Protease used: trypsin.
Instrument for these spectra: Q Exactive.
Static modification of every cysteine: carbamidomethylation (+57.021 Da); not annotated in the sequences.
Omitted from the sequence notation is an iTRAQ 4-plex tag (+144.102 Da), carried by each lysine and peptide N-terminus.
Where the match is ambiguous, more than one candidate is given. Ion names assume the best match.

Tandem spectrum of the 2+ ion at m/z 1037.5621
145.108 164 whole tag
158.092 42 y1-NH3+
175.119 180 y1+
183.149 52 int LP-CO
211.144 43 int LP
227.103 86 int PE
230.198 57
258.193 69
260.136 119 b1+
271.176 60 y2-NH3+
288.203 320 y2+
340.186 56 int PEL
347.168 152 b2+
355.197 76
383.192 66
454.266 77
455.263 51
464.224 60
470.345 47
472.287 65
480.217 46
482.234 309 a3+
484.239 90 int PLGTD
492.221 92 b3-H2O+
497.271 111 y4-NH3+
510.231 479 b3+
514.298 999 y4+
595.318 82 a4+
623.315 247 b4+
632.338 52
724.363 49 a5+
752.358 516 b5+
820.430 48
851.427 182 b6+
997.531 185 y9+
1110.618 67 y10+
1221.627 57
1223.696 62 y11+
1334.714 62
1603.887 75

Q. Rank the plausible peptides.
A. DSYIEVLLPLGTDPELR
How sure: 0.99

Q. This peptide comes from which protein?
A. Acyl-coenzyme A thioesterase 9, mitochondrial (Acot9, Q9R0X4), residues 84 to 100 (not unique: other genes encoding it, 1).

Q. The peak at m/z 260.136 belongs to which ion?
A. m/z 260.136 is identified as b1+, representing the first residue (D), charge 1+.

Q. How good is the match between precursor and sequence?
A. Error -0.9 ppm vs. calculated m/z 1037.5631.

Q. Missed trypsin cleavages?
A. Missed sites: 0.